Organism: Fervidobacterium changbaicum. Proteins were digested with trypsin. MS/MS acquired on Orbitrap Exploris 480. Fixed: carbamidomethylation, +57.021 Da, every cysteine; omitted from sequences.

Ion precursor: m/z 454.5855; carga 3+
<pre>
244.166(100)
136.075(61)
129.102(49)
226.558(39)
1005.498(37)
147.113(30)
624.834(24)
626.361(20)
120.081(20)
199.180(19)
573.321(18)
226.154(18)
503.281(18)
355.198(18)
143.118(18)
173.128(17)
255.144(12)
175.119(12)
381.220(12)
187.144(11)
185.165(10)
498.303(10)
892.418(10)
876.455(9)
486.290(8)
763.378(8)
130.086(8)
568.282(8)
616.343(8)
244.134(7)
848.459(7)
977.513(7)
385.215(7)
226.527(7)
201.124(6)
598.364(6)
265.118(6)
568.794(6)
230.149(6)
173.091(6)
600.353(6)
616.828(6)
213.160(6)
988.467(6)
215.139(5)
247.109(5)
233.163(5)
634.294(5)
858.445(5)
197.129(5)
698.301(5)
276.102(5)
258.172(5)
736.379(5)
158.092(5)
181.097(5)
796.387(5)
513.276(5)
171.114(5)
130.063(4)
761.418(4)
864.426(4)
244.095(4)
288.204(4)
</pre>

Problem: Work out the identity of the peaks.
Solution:
147.113 → y1 +K
244.166 → y2 +P
486.290 → y4 +LE
573.321 → y5 +S
736.379 → y6 +Y
568.282 → y9²⁺ +RDQ
624.834 → y10²⁺ +L
498.303 → b4
626.361 → b5 +Q
876.455 → b7 +YS
129.102 → y1-H2O
130.086 → y1-NH3
226.154 → y2-H2O
355.198 → y3-H2O
858.445 → b7-H2O
199.180 → a2
598.364 → a5
848.459 → a7
173.128 → int SL-CO
201.124 → int SL
385.215 → int LRD
513.276 → int LRDQ
136.075 → immonium Y

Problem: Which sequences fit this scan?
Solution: ILRDQYSLEPK - 0.99

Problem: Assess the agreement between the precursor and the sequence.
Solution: With a calculated m/z of 454.5856, the error comes to -0.3 ppm.

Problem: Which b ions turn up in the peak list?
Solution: b4, b5 and b7.